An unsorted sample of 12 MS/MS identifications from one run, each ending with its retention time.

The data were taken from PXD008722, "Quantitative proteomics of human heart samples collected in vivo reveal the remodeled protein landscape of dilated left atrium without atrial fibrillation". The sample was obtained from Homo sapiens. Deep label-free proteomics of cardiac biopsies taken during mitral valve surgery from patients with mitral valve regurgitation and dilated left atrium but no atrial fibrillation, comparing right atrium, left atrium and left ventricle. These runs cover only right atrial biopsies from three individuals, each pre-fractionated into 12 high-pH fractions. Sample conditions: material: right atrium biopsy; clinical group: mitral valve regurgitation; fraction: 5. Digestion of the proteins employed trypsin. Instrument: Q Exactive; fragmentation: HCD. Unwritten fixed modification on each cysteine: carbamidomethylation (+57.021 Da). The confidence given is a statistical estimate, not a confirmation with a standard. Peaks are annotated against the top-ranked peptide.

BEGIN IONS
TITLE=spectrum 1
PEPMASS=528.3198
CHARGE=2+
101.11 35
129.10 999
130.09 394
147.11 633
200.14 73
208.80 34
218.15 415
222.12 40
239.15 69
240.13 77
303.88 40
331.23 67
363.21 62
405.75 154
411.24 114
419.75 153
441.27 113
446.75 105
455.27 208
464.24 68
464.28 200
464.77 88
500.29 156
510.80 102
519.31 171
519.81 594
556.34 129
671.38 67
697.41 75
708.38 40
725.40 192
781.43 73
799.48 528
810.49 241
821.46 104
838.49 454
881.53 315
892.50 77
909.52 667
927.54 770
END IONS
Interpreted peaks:
- 147.11: y1 +K
- 218.15: y2 +A
- 331.23: y3 +L
- 556.34: y6 +PGA
- 799.48: y8 +SR
- 927.54: y9 +Q
- 500.29: b4
- 725.40: b7 +PGA
- 363.21: b7^2
- 838.49: b8 +L
- 419.75: b8^2
- 909.52: b9 +A
- 455.27: b9^2
- 129.10: y1-H2O
- 130.09: y1-NH3
- 200.14: y2-H2O
- 239.15: b2-H2O
- 240.13: b2-NH3
- 708.38: b7-NH3
- 821.46: b8-NH3
- 411.24: b8-NH3^2
- 892.50: b9-NH3
- 446.75: b9-NH3^2
- 101.11: a1
- 697.41: a7
- 810.49: a8
- 881.53: a9
- 519.31: precursor-H2O^2
- 519.81: precursor-NH3^2
Best match: KQSRPGALAK - 99%
Retention time: 5.8 min

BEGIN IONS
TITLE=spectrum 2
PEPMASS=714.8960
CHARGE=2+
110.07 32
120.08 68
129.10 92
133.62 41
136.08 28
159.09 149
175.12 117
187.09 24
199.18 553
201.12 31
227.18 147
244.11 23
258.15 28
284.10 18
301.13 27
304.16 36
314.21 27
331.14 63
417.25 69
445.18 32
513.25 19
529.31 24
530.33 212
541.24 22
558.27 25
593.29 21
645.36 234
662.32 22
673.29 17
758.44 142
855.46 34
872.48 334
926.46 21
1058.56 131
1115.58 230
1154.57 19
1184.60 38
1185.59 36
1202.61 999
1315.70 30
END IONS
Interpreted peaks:
- 175.12: y1 +R
- 304.16: y2 +E
- 417.25: y3 +L
- 530.33: y4 +I
- 645.36: y5 +D
- 758.44: y6 +I
- 872.48: y7 +N
- 1058.56: y8 +W
- 1115.58: y9 +G
- 1202.61: y10 +S
- 1315.70: y11 +I
- 227.18: b2 +LI
- 314.21: b3 +S
- 855.46: y7-NH3
- 1184.60: y10-H2O
- 1185.59: y10-NH3
- 593.29: y10-NH3^2
- 199.18: a2
- 201.12: int(IS)
- 244.11: int(GW)
- 258.15: int(ISG)
- 301.13: int(WN)
- 331.14: int(SGW)
- 445.18: int(SGWN)
- 159.09: imm W
Best match: LISGWNIDILER - 99%
Retention time: 54.4 min

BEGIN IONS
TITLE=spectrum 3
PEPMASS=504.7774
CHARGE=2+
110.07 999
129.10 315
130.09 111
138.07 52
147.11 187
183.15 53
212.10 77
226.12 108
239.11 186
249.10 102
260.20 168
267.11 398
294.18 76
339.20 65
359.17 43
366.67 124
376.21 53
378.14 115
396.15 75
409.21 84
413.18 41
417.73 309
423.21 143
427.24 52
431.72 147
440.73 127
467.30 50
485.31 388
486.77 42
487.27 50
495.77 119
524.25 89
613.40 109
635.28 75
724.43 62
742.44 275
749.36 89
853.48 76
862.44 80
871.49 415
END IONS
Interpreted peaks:
- 147.11: y1 +K
- 260.20: y2 +L
- 485.31: y4 +PQ
- 613.40: y5 +K
- 742.44: y6 +E
- 871.49: y7 +E
- 267.11: b2 +HE
- 396.15: b3 +E
- 524.25: b4 +K
- 749.36: b6 +PQ
- 862.44: b7 +L
- 431.72: b7^2
- 129.10: y1-H2O
- 130.09: y1-NH3
- 467.30: y4-H2O
- 724.43: y6-H2O
- 853.48: y7-H2O
- 427.24: y7-H2O^2
- 249.10: b2-H2O
- 378.14: b3-H2O
- 366.67: b6-NH3^2
- 423.21: b7-NH3^2
- 239.11: a2
- 495.77: precursor-H2O^2
- 226.12: int(PQ)
- 339.20: int(PQL)
- 110.07: imm H
Best match: HEEKPQLK - 99%
Retention time: 6.2 min

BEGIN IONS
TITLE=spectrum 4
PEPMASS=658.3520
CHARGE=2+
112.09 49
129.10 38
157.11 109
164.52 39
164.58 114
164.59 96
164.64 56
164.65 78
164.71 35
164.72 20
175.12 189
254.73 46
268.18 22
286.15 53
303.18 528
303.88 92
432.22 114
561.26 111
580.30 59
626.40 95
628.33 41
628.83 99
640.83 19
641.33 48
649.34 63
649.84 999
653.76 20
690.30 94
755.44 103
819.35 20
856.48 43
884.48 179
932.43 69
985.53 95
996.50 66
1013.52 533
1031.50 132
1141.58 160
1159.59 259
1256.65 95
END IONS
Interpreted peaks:
- 175.12: y1 +R
- 303.18: y2 +Q
- 432.22: y3 +E
- 561.26: y4 +E
- 690.30: y5 +E
- 819.35: y6 +E
- 932.43: y7 +L
- 1031.50: y8 +V
- 1159.59: y9 +K
- 580.30: y9^2
- 626.40: b5
- 755.44: b6 +E
- 884.48: b7 +E
- 1013.52: b8 +E
- 1141.58: b9 +Q
- 157.11: y1-H2O
- 286.15: y2-NH3
- 268.18: b2-NH3
- 996.50: b8-NH3
- 856.48: a7
- 985.53: a8
- 649.34: precursor-H2O^2
- 649.84: precursor-NH3^2
- 112.09: imm R-NH3
Best match: RKVLEEEEQR - 99%
Retention time: 8.2 min

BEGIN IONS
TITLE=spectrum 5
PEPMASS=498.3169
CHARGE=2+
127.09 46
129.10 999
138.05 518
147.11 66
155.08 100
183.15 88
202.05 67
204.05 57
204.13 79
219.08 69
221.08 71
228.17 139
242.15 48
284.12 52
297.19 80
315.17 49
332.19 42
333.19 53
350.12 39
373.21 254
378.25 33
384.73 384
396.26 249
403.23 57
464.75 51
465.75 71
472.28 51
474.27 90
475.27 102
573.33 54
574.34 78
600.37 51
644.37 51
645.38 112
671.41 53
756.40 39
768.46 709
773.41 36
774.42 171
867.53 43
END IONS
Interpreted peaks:
- 147.11: y1 +K
- 373.21: y3 +PE
- 472.28: y4 +V
- 600.37: y5 +K
- 671.41: y6 +A
- 768.46: y7 +P
- 384.73: y7^2
- 867.53: y8 +V
- 228.17: b2 +KV
- 396.26: b4 +PA
- 129.10: y1-H2O
- 378.25: b4-H2O
- 297.19: int(PAK)
Best match: KVPAKVPEK - 99%
Retention time: 7.5 min

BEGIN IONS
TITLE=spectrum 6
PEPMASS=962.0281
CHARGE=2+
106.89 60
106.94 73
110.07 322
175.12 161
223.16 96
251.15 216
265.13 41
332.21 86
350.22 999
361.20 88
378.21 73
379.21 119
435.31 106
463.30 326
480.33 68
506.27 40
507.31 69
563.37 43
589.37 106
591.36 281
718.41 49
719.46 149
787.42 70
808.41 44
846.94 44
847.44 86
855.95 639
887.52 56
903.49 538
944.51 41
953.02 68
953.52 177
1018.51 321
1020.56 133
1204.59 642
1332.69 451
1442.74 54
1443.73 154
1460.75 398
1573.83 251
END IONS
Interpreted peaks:
- 175.12: y1 +R
- 589.37: y5
- 718.41: y6 +E
- 903.49: y8 +GQ
- 1018.51: y9 +D
- 1204.59: y10 +W
- 1332.69: y11 +K
- 1460.75: y12 +Q
- 1573.83: y13 +L
- 787.42: y13^2
- 855.95: y14^2 +H
- 350.22: b3 +LVH
- 463.30: b4 +L
- 591.36: b5 +Q
- 719.46: b6 +K
- 1020.56: b8 +WD
- 1442.74: y12-H2O
- 1443.73: y12-NH3
- 846.94: y14-H2O^2
- 847.44: y14-NH3^2
- 332.21: b3-H2O
- 887.52: b7-H2O
- 435.31: a4
- 563.37: a5
- 953.02: precursor-H2O^2
- 953.52: precursor-NH3^2
- 223.16: int(HL-CO)
- 251.15: int(HL)
- 379.21: int(HLQ)
- 507.31: int(HLQK)
- 110.07: imm H
Best match: LVHLQKWDGQETTLVR - 99%
Retention time: 34.4 min

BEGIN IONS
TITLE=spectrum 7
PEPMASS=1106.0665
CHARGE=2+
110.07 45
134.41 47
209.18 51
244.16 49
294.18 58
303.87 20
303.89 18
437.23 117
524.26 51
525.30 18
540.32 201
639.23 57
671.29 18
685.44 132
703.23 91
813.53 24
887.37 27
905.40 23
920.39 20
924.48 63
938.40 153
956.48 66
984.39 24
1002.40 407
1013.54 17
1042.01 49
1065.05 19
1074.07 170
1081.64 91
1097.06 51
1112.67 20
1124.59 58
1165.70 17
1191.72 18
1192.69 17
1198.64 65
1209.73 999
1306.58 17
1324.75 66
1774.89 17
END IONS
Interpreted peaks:
- 685.44: y6
- 813.53: y7 +K
- 1112.67: y10 +PTT
- 1209.73: y11 +P
- 1324.75: y12 +D
- 1774.89: y16
- 956.48: y17^2 +H
- 437.23: b3 +WLH
- 524.26: b4 +S
- 671.29: b5 +M[+15.9949]
- 887.37: b7 +TD
- 1002.40: b8 +D
- 1191.72: y11-H2O
- 1192.69: y11-NH3
- 924.48: y17-CH4SO^2
- 938.40: b8-CH4SO
- 984.39: b8-H2O
- 1074.07: precursor-CH4SO^2
- 1097.06: precursor-H2O^2
- 525.30: int(PPTTK)
- 110.07: imm H
Best match: WLHSM[+15.9949]TDDPPTTKPLTARK - 99%
Retention time: 21.8 min

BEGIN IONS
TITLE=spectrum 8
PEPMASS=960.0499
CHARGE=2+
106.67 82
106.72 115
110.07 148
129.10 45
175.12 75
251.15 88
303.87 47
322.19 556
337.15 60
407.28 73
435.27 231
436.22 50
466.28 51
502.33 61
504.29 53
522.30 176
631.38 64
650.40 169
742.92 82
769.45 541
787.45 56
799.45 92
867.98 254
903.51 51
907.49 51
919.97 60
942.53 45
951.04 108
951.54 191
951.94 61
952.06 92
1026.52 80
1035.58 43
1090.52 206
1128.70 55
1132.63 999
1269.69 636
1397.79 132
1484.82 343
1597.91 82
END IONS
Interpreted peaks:
- 175.12: y1 +R
- 502.33: y4 +ILT
- 631.38: y5 +E
- 907.49: y7 +FE
- 1035.58: y8 +K
- 1132.63: y9 +P
- 1269.69: y10 +H
- 1397.79: y11 +K
- 1484.82: y12 +S
- 742.92: y12^2
- 1597.91: y13 +L
- 799.45: y13^2
- 867.98: y14^2 +H
- 903.51: y15^2 +A
- 322.19: b3 +LAH
- 435.27: b4 +L
- 522.30: b5 +S
- 650.40: b6 +K
- 787.45: b7 +H
- 504.29: b5-H2O
- 769.45: b7-H2O
- 407.28: a4
- 951.04: precursor-H2O^2
- 951.54: precursor-NH3^2
- 251.15: int(HL)
- 466.28: int(HLSK)
- 110.07: imm H
Best match: LAHLSKHPKFEEILTR - 99%
Retention time: 27.3 min

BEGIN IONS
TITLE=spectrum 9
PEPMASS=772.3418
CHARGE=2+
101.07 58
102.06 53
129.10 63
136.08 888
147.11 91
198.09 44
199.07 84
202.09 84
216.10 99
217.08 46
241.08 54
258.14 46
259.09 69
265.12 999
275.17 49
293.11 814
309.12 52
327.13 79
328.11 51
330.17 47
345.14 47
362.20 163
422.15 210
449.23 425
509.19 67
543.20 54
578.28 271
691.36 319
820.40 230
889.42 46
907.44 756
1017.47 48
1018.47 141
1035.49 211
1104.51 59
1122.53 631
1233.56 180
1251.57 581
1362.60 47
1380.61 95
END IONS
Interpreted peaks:
- 147.11: y1 +K
- 275.17: y2 +Q
- 362.20: y3 +S
- 449.23: y4 +S
- 578.28: y5 +E
- 691.36: y6 +L
- 820.40: y7 +E
- 907.44: y8 +S
- 1035.49: y9 +Q
- 1122.53: y10 +S
- 1251.57: y11 +E
- 1380.61: y12 +E
- 293.11: b2 +YE
- 422.15: b3 +E
- 509.19: b4 +S
- 129.10: y1-H2O
- 258.14: y2-NH3
- 889.42: y8-H2O
- 1018.47: y9-NH3
- 1104.51: y10-H2O
- 1233.56: y11-H2O
- 1362.60: y12-H2O
- 265.12: a2
- 198.09: int(SQ-H2O)
- 199.07: int(ES-H2O)
- 216.10: int(SQ)
- 217.08: int(ES)
- 241.08: int(EE-H2O)
- 259.09: int(EE)
- 327.13: int(ESQ-H2O)
- 330.17: int(SEL)
- 345.14: int(ESQ)
- 101.07: imm Q
- 102.06: imm E
- 136.08: imm Y
Best match: YEESQSELESSQK - 99%
Retention time: 16.7 min

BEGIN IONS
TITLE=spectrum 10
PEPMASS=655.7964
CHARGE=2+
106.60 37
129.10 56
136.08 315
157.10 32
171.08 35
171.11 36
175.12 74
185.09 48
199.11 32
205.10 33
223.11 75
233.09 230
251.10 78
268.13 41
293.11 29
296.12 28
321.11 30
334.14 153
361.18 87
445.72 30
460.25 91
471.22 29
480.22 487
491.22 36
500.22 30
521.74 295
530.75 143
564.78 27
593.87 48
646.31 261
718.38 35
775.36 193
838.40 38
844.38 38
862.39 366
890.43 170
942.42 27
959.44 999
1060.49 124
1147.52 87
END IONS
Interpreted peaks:
- 175.12: y1 +R
- 361.18: y3 +GE
- 460.25: y4 +V
- 646.31: y6 +GE
- 775.36: y7 +E
- 862.39: y8 +S
- 959.44: y9 +P
- 480.22: y9^2
- 1060.49: y10 +T
- 530.75: y10^2
- 1147.52: y11 +S
- 251.10: b2 +YS
- 844.38: y8-H2O
- 942.42: y9-NH3
- 471.22: y9-H2O^2
- 521.74: y10-H2O^2
- 233.09: b2-H2O
- 334.14: b3-H2O
- 223.11: a2
- 129.10: int(VG-CO)
- 157.10: int(VG)
- 171.11: int(TP-CO)
- 185.09: int(PS)
- 199.11: int(TP)
- 136.08: imm Y
Best match: YSTPSEGEVGER - 99%
Retention time: 19.5 min

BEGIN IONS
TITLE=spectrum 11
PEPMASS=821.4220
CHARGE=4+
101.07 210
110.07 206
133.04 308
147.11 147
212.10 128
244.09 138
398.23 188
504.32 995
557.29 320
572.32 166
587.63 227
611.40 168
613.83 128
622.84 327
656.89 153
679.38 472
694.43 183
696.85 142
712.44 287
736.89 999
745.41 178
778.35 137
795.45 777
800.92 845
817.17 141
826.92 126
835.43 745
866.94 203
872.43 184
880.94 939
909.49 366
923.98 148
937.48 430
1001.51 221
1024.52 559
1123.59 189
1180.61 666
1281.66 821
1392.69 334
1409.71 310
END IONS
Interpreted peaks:
- 147.11: y1 +K
- 504.32: y4 +PFI
- 795.45: y7 +PGH
- 398.23: y7^2
- 909.49: y8 +N
- 1024.52: y9 +D
- 1123.59: y10 +V
- 1180.61: y11 +G
- 1281.66: y12 +T
- 1409.71: y13 +Q
- 611.40: b5
- 712.44: b6 +T
- 572.32: b10^2
- 622.84: b11^2 +T
- 679.38: b12^2 +L
- 736.89: b13^2 +D
- 800.92: b14^2 +Q
- 880.94: b15^2 +C
- 587.63: b15^3
- 937.48: b16^2 +I
- 1001.51: b17^2 +Q
- 1392.69: y13-NH3
- 696.85: y13-NH3^2
- 694.43: b6-H2O
- 613.83: b11-H2O^2
- 872.43: b15-NH3^2
- 817.17: precursor-NH3^4
- 212.10: int(PN)
- 244.09: int(DQ)
- 101.07: imm Q
- 110.07: imm H
- 133.04: imm C(cam)
Best match: LRNKVTPNGYTLDQCIQTGVDNPGHPFIK - 99%
Retention time: 40.1 min

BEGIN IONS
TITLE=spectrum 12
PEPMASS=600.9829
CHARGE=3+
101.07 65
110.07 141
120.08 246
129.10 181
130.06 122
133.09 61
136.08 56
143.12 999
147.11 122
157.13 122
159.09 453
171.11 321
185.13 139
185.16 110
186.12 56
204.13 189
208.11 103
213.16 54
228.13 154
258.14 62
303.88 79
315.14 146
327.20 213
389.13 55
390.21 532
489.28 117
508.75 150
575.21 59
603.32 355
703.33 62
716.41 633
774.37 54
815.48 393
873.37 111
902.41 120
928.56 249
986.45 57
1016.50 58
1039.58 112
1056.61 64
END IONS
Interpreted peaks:
- 147.11: y1 +K
- 204.13: y2 +G
- 390.21: y3 +W
- 489.28: y4 +V
- 603.32: y5 +N
- 716.41: y6 +L
- 815.48: y7 +V
- 928.56: y8 +L
- 1056.61: y9 +Q
- 171.11: b2 +GL
- 258.14: b3 +S
- 873.37: b8
- 986.45: b9 +L
- 129.10: y1-H2O
- 186.12: y2-H2O
- 1039.58: y9-NH3
- 143.12: a2
- 185.16: int(LV-CO)
- 213.16: int(LV)
- 228.13: int(LN)
- 315.14: int(WQ)
- 327.20: int(VLN)
- 389.13: int(SDGE)
- 101.07: imm Q
- 159.09: imm W
Best match: GLSDGEWQLVLNVWGK - 99%
Retention time: 59.7 min